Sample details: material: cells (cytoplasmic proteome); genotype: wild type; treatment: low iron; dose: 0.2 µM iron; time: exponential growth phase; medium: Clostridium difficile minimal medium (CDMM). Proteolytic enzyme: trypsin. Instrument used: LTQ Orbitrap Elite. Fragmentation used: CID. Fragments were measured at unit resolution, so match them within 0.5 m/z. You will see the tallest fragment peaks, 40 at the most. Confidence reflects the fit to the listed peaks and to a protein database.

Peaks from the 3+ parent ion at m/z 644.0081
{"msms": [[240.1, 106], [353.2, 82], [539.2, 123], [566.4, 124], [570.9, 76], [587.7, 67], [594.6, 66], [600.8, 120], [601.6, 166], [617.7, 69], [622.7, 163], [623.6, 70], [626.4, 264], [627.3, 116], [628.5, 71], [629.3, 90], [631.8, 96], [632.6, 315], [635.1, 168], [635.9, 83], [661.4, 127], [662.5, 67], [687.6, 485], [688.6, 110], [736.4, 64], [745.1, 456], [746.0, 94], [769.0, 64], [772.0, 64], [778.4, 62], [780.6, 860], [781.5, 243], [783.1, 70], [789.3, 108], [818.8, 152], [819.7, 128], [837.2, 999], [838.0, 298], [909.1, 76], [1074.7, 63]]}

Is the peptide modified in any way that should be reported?
No modifications to list.

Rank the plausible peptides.
* EKIADELTQLKDEIER (confident, 99%)

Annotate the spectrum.
y14^2+ at 837.2, y13^2+ at 780.6, y11^2+ at 687.6, y12^2+ at 745.1, b11-H2O^2+ at 626.4, y10^2+ at 622.7, y5 at 661.4, y9^2+ at 566.4, b5-H2O at 539.2, y6 at 789.3, b2-H2O at 240.1, b3-H2O at 353.2, y5 M+1 at 662.5

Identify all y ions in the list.
y5, y6, y9, y10, y11, y12, y13 and y14.

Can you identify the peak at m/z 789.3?
m/z 789.3 represents y6, namely the last 6 residues (KDEIER), charge 1+.

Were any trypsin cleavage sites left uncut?
Missed sites: 2, after K2 and K11.